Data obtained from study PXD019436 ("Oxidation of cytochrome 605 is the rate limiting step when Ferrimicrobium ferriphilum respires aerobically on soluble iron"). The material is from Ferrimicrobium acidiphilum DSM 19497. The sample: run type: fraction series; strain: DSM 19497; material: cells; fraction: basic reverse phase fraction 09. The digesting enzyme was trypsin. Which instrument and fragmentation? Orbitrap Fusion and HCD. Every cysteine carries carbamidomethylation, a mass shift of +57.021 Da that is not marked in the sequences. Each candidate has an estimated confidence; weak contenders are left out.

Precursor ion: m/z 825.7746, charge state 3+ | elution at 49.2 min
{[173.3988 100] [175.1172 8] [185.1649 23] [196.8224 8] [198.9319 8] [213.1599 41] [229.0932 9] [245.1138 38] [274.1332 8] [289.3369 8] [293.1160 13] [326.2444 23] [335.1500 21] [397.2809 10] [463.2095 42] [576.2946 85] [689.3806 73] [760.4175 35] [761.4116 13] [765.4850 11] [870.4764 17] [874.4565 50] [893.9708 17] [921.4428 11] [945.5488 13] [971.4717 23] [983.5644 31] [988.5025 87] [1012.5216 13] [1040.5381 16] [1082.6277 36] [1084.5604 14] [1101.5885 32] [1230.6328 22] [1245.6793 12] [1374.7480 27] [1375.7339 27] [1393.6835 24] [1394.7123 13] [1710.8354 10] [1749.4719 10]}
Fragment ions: 175.1172 (y1); 335.1500 (y2); 463.2095 (y3); 576.2946 (y4); 689.3806 (y5); 760.4175 (y6); 874.4565 (y7); 988.5025 (y8); 1101.5885 (y9); 1230.6328 (y10); 1393.6835 (y11); 1710.8354 (y13); 213.1599 (b2); 326.2444 (b3); 397.2809 (b4); 765.4850 (b8); 983.5644 (b9); 1082.6277 (b10); 1245.6793 (b11); 1374.7480 (b12); 971.4717 (y8-NH3); 1084.5604 (y9-NH3); 185.1649 (a2); 229.0932 (NN internal); 293.1160 (YE internal)
Peptide call: LVIAGPTLW(+31.99)VYEINNALLQCR [90%]
Bond coverage: 16 of 20; From protein: Uncharacterized protein (FEAC_30370, A0A0D8FPM5); Position in protein: 641-661; Neutral mass: 2474.302 Da; Stretches of unproven order: L1-V2, G5-L8